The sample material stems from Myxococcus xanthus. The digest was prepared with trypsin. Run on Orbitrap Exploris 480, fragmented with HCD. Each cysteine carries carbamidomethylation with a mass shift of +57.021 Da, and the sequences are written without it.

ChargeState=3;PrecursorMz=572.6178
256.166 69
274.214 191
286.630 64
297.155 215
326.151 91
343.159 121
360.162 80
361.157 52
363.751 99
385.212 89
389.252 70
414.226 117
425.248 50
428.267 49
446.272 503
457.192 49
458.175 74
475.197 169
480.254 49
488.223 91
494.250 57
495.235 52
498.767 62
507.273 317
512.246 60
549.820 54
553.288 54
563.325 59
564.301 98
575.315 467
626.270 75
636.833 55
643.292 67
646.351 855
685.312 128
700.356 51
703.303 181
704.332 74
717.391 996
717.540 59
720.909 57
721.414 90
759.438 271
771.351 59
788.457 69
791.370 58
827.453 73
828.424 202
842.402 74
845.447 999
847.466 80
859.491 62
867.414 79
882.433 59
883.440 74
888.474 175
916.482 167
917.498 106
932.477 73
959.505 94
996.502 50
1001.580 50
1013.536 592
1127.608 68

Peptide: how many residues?
17 residues long.

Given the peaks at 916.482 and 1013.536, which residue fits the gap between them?
The step is 97.054; proline (P) has residue mass 97.053 and matches it.

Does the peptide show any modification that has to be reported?
No.

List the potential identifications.
DIMGATNPAQAAEGTIR [0.99]

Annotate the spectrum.
297.155 int. PAQ | 360.162 b3 | 361.157 int. MGAT | 389.252 y3 | 414.226 y8-H2O^2 | 428.267 y4-H2O | 446.272 y4 | 488.223 b5 | 498.767 y10-NH3^2 | 507.273 y10^2 | 564.301 y11^2 | 575.315 y5 | 646.351 y6 | 700.356 y7-NH3 | 703.303 b7 | 717.391 y7 | 828.424 y8-NH3 | 845.447 y8 | 916.482 y9 | 996.502 y10-NH3 | 1013.536 y10

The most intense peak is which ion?
What appears at m/z 845.447 is y8, namely the last 8 residues (QAAEGTIR), charge 1+.

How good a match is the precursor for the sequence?
The calculated value is m/z 572.6176, and the resulting error is +0.4 ppm.

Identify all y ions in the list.
y3, y4, y5, y6, y7, y8, y9, y10 and y11.